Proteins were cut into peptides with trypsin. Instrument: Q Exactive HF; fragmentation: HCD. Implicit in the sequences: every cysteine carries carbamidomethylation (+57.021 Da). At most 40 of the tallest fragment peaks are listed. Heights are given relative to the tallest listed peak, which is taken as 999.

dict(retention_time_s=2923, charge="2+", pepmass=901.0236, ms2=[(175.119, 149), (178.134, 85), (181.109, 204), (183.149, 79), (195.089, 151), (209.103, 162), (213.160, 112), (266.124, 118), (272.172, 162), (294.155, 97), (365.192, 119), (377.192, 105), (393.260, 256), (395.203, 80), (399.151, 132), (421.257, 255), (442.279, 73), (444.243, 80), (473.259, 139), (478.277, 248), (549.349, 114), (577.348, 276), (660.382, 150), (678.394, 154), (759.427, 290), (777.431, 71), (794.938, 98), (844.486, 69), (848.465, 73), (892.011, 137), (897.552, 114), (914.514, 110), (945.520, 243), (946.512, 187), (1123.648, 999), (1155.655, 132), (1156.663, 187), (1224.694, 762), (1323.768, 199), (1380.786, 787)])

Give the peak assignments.
m/z 175.119: y1
m/z 181.109: int(AH-CO)
m/z 195.089: int(HG)
m/z 209.103: int(AH)
m/z 213.160: b2
m/z 266.124: int(AHG)
m/z 272.172: y2
m/z 294.155: int(HGV)
m/z 365.192: int(VAHG)
m/z 393.260: a4
m/z 395.203: int(HGVT)
m/z 421.257: b4
m/z 442.279: y4
m/z 478.277: b5
m/z 549.349: a6
m/z 577.348: b6
m/z 660.382: b7-H2O
m/z 678.394: b7
m/z 759.427: y15++
m/z 794.938: y16++
m/z 844.486: y17++
m/z 892.011: precursor-H2O++
m/z 897.552: y9
m/z 1123.648: y11
m/z 1224.694: y12
m/z 1323.768: y13
m/z 1380.786: y14

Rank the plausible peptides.
LVAHGVTPESVVAVAVPR
Assignment confidence: firm

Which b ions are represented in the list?
b2, b4, b5, b6 and b7.

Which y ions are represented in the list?
y1, y2, y4, y9, y11, y12, y13, y14, y15, y16 and y17.

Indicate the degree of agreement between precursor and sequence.
That is an error of +3.8 ppm, since the calculated m/z is 901.0202.